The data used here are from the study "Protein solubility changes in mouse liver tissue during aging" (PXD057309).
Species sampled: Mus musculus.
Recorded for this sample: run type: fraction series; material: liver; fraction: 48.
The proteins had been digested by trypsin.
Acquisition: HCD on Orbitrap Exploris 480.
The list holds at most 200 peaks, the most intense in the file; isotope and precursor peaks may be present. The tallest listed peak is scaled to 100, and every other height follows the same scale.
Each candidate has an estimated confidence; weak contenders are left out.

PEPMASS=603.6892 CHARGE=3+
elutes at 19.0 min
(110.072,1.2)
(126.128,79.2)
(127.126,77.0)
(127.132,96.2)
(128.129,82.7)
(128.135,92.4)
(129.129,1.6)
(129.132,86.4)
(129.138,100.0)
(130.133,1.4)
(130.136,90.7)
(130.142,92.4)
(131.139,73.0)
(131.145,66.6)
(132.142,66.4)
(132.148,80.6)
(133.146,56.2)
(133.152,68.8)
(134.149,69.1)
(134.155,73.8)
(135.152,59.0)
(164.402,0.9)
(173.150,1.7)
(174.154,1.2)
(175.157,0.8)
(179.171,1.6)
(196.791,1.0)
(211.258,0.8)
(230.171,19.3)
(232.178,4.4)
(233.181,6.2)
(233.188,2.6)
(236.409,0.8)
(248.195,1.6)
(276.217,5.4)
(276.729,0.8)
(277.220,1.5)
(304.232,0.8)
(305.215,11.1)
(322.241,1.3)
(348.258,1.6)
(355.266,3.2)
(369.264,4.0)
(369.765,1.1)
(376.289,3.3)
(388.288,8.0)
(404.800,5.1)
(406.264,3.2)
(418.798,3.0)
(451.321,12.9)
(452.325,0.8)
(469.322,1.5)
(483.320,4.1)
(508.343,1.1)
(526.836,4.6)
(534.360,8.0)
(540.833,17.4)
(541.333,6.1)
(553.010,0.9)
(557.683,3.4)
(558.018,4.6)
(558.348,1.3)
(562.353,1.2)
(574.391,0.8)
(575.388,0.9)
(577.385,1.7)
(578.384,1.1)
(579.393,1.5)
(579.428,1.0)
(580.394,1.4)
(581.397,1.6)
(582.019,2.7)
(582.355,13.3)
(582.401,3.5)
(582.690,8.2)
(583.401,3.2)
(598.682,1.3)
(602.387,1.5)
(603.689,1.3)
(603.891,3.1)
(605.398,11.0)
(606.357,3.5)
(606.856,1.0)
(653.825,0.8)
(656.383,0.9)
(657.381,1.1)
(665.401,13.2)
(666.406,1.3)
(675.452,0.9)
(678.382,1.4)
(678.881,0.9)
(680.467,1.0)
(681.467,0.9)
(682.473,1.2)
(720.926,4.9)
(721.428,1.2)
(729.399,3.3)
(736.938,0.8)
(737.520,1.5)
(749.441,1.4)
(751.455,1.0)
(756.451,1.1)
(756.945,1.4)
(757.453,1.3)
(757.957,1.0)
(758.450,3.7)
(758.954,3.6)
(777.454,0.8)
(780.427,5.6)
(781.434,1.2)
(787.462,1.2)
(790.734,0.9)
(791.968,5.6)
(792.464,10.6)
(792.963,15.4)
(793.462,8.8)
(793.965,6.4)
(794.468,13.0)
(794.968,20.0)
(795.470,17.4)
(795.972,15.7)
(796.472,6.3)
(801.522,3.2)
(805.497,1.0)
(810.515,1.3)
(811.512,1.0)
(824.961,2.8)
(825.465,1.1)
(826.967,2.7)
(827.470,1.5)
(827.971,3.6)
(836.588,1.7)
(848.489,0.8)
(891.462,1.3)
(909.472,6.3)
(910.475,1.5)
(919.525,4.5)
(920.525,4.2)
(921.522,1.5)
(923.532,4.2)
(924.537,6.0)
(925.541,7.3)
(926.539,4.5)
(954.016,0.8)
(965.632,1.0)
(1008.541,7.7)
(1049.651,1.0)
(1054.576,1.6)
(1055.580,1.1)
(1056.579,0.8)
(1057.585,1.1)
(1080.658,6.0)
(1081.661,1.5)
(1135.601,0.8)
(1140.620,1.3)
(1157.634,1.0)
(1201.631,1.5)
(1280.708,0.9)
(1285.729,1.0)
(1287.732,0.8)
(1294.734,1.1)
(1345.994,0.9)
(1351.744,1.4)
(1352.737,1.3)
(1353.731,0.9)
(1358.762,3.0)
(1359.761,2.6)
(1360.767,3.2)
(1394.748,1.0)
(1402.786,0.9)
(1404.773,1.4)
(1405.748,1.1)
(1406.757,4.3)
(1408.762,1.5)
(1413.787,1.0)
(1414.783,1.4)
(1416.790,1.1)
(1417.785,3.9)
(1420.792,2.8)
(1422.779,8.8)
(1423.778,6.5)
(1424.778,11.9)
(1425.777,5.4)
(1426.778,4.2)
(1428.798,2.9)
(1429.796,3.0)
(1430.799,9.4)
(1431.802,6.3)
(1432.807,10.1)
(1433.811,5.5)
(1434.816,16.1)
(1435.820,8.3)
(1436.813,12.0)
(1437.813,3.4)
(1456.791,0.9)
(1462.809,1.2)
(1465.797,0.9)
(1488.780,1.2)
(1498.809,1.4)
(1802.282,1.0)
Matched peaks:
- 451.321: y1 +K(+304.21)
- 729.399: y3 +M(+15.99)M
- 737.520: b1 +(+304.21)-K(+304.21)
- 369.264: b1 2+
- 836.588: b2 +V
- 418.798: b2 2+
- 965.632: b3 +E
- 483.320: b3 2+
- 1080.658: b4 +D
- 540.833: b4 2+
- 665.401: y3-CH4SO
- 780.427: y4-CH4SO
- 909.472: y5-CH4SO
- 1008.541: y6-CH4SO
- 1294.734: b6-CH4SO
- 582.355: prec-CH4SO 3+
- 603.689: prec 3+
- 305.215: whole tag
- 126.128: tag reporter
- 127.126: tag reporter
- 127.132: tag reporter
- 128.129: tag reporter
- 128.135: tag reporter
- 129.129: tag reporter
- 129.132: tag reporter
- 129.138: tag reporter
- 130.133: tag reporter
- 130.136: tag reporter
- 130.142: tag reporter
- 131.139: tag reporter
- 131.145: tag reporter
- 132.142: tag reporter
- 132.148: tag reporter
- 133.146: tag reporter
- 133.152: tag reporter
- 134.149: tag reporter
- 134.155: tag reporter
- 135.152: tag reporter
- 369.765: b1 2+ 13C
- 452.325: y1 13C
- 541.333: b4 2+ 13C
- 582.690: prec-CH4SO 3+ 13C
- 666.406: y3-CH4SO 13C
- 781.434: y4-CH4SO 13C
- 910.475: y5-CH4SO 13C
- 1081.661: b4 13C
Candidates:
1. (+304.21)-K(+304.21)VEDM(+15.99)MK(+304.21) (0.75)
2. (+304.21)-K(+304.21)VEDMM(+15.99)K(+304.21) (0.15)
Same sequence; the site is what is uncertain.